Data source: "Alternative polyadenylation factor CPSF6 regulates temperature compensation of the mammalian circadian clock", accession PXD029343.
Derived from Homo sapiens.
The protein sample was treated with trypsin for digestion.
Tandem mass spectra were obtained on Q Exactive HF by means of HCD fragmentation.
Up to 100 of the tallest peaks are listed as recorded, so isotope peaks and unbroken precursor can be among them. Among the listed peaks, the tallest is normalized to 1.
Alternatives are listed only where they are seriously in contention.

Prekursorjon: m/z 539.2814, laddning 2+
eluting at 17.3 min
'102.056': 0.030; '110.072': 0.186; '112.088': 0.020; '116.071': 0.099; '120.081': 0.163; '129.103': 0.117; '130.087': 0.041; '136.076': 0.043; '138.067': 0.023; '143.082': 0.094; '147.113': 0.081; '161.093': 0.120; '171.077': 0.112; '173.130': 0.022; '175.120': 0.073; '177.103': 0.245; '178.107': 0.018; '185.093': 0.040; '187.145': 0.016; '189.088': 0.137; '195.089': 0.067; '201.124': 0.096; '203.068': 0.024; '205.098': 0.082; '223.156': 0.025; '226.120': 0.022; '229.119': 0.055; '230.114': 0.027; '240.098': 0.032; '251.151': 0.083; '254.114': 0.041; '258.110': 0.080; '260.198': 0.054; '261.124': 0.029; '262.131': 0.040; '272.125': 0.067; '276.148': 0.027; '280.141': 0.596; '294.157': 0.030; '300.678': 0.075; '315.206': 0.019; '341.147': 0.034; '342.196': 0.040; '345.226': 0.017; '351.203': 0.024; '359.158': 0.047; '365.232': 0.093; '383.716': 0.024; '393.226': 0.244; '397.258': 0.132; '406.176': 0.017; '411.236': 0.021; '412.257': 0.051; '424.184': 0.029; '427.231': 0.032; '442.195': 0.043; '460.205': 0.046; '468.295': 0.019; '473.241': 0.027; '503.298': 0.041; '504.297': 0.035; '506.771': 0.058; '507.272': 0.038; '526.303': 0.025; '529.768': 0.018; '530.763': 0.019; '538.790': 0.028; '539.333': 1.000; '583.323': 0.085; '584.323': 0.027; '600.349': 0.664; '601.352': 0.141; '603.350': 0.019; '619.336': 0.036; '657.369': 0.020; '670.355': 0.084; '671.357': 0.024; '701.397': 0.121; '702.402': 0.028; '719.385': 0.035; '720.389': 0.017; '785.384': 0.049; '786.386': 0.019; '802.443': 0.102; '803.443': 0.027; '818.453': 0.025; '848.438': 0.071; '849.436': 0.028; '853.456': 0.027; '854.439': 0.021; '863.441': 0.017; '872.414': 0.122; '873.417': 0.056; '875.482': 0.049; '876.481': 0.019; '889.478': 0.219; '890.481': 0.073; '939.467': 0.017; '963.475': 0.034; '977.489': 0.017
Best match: STSTTPGTGLR
Confidence in the match: 99%
Also possible: n/a
Molecular formula: C43H76N14O18 | Calculated monoisotopic mass: 1076.5462 Da | Mass error: +1.9 ppm | Matched intensity: 30% | Bonds covered: 7 of 10 | Taxon: Homo sapiens | Neutral mass: 1076.548 Da | Order not shown by the fragments: S1-T2, G7-T8, G9-L10
Assigned peaks: 175.120 y1, 345.226 y3, 503.298 y5, 600.349 y6, 300.678 y6++, 701.397 y7, 351.203 y7++, 802.443 y8, 889.478 y9, 189.088 b2, 583.323 y6-NH3, 342.196 y7-H2O++, 171.077 b2-H2O, 258.110 b3-H2O, 359.158 b4-H2O, 460.205 b5-H2O, 161.093 a2, 112.088 imm. R-NH3, 584.323 y6-NH3 M+1, 601.352 y6 M+1, 702.402 y7 M+1, 803.443 y8 M+1, 890.481 y9 M+1